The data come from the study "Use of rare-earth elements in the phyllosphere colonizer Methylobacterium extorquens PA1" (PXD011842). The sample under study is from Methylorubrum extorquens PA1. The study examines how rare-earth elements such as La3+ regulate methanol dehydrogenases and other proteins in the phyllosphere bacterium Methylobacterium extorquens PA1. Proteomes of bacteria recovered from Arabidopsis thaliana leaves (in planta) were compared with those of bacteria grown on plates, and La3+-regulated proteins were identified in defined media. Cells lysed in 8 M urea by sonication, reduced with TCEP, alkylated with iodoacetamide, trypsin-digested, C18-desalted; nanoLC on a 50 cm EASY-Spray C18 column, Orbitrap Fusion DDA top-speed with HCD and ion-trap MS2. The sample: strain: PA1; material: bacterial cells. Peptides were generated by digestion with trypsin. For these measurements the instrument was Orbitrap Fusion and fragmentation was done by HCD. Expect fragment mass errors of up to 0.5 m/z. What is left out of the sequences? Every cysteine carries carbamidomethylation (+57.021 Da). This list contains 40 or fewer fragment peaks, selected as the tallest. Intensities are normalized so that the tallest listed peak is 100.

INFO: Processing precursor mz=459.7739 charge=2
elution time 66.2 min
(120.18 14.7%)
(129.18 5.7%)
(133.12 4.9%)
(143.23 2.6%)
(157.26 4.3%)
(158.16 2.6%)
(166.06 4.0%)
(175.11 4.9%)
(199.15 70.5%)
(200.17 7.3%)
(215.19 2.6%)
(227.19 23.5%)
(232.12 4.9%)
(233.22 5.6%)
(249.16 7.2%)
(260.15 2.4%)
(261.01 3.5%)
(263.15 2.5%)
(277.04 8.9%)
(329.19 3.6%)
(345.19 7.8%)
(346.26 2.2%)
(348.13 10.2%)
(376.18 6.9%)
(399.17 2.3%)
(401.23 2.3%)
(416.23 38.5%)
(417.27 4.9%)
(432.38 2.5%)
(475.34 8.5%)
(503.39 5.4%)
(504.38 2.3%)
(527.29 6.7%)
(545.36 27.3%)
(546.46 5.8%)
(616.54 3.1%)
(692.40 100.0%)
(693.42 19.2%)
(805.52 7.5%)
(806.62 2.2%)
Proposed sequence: LLFEALGR
P(correct): 0.99
Precursor error: -0.2 ppm
Explained intensity: 80%
Assignments:
(120.18 14.7%) imm(F)
(129.18 5.7%) ?
(133.12 4.9%) ?
(143.23 2.6%) ?
(157.26 4.3%) ?
(158.16 2.6%) ?
(166.06 4.0%) ?
(175.11 4.9%) y1
(199.15 70.5%) a2
(200.17 7.3%) ?
(215.19 2.6%) y2-NH3
(227.19 23.5%) b2
(232.12 4.9%) y2
(233.22 5.6%) ?
(249.16 7.2%) ?
(260.15 2.4%) ?
(261.01 3.5%) ?
(263.15 2.5%) ?
(277.04 8.9%) ?
(329.19 3.6%) ?
(345.19 7.8%) y3
(346.26 2.2%) ?
(348.13 10.2%) ?
(376.18 6.9%) ?
(399.17 2.3%) y4-NH3
(401.23 2.3%) ?
(416.23 38.5%) y4
(417.27 4.9%) y4 isotope
(432.38 2.5%) ?
(475.34 8.5%) a4
(503.39 5.4%) b4
(504.38 2.3%) b4 isotope
(527.29 6.7%) y5-H2O
(545.36 27.3%) y5
(546.46 5.8%) y5 isotope
(616.54 3.1%) ?
(692.40 100.0%) y6
(693.42 19.2%) y6 isotope
(805.52 7.5%) y7
(806.62 2.2%) y7 isotope